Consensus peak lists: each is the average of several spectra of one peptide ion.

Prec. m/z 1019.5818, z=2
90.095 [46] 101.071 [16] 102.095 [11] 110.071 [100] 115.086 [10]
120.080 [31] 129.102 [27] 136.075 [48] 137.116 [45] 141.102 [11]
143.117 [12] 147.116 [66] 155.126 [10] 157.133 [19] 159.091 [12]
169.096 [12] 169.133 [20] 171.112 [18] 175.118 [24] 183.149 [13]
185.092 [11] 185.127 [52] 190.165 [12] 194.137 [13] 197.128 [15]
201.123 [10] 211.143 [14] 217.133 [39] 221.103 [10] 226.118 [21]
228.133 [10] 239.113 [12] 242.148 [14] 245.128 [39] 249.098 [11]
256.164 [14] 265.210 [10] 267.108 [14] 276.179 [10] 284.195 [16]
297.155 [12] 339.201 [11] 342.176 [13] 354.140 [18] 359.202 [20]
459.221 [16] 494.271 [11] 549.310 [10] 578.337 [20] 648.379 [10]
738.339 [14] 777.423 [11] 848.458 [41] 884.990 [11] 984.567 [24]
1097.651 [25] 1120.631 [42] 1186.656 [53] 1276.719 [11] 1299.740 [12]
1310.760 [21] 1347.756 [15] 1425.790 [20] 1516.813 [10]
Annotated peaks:
| m/z | ion |
|---|---|
| 185.127 | y1 |
| 242.148 | y2 |
| 549.310 | y5 |
| 648.379 | y6 |
| 777.423 | y7 |
| 848.458 | y8 |
| 984.567 | y9 |
| 1097.651 | y10 |
| 1310.760 | y13 |
| 1425.790 | y14 |
| 884.990 | y17++ |
| 171.112 | b2 |
| 143.117 | a2 |
| 459.221 | internal PFVD |
| 110.071 | Imm-H |
| 120.080 | Imm-F |
Leading candidate: IGVPFVDGGVIK(+8.01)AEVVAHGR(+10.01) (very high, 99%)
Mods: a heavy SILAC label on K12 and a heavy SILAC label on R20
Theoretical neutral mass: 2037.1490 Da

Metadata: The sample material stems from Escherichia coli. MS2 fragmentation method: HCD.